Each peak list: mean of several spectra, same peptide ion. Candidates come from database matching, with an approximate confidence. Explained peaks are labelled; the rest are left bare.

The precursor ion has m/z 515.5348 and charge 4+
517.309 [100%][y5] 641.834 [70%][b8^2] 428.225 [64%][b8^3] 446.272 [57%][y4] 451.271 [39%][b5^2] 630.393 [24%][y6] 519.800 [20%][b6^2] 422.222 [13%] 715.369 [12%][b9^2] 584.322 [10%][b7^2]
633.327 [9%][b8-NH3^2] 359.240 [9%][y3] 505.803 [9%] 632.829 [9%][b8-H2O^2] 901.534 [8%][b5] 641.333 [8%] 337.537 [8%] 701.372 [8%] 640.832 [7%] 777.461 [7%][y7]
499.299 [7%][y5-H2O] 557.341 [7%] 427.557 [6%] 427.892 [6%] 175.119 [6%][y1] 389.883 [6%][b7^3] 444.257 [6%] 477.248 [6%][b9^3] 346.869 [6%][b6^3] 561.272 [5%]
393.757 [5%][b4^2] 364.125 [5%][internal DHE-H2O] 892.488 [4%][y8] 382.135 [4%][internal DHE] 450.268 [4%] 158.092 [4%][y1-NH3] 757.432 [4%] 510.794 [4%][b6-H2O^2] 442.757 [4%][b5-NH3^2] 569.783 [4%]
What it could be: {"(itraq4)-QLQK(itraq4)DHEDFLASLAR": "very strong"}
Modified residues: an iTRAQ 4-plex tag on the N-terminus and an iTRAQ 4-plex tag on K4
Chemical formula: C85[13C]6H147N25[15N]2O27
Theoretical neutral mass: 2058.1102 Da
Cleavages seen: 10 of 14

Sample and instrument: Source organism: Plasmodium falciparum. For these spectra the fragmentation method was HCD.